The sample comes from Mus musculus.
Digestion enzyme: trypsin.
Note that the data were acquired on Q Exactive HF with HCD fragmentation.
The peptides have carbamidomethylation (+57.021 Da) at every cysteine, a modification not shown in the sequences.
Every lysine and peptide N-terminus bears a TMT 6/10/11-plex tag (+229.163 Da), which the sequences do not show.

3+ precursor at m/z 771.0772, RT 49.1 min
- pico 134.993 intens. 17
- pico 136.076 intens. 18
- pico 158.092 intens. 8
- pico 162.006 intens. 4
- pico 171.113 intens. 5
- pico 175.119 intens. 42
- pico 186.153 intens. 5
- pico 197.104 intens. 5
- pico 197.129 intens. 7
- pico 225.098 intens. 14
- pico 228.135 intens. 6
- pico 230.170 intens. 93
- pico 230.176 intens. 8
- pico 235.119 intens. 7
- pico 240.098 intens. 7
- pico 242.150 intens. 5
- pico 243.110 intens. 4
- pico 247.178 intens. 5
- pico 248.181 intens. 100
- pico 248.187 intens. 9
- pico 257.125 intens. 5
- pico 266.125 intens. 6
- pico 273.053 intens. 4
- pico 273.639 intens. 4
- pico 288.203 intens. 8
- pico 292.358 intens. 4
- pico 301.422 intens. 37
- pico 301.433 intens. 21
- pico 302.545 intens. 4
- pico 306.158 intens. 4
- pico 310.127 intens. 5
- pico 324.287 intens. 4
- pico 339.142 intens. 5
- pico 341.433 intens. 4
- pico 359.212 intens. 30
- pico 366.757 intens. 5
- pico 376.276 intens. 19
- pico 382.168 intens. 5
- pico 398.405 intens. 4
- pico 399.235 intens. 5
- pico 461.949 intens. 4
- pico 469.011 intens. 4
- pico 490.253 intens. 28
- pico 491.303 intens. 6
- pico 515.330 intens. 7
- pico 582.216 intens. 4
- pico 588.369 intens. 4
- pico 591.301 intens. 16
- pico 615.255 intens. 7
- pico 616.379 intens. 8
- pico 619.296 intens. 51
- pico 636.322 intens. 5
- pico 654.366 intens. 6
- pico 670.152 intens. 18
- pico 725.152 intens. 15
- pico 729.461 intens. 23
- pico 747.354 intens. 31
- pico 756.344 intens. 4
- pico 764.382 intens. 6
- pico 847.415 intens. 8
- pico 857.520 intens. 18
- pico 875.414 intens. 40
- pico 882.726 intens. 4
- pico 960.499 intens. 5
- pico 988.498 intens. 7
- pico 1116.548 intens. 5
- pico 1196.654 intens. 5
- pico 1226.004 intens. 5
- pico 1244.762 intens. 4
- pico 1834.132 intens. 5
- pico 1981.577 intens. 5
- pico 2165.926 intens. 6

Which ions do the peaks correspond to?
y1 +R 175.119
y2 +L 288.203
y4 +VQ 515.330
y5 +T 616.379
y6 +L 729.461
y7 +Q 857.520
b1 +E 359.212
b2 +M 490.253
b3 +E 619.296
b4 +Q 747.354
b5 +Q 875.414
b6 +L 988.498
b7 +Q 1116.548
y1-NH3 158.092
y3-NH3 399.235
a3 591.301
a5 847.415
a6 960.499
int. NSH 339.142
tag ion 230.170

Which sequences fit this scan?
* EMEQQLQNSHQLTVQLR | 0.99

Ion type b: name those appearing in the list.
b1, b2, b3, b4, b5, b6 and b7.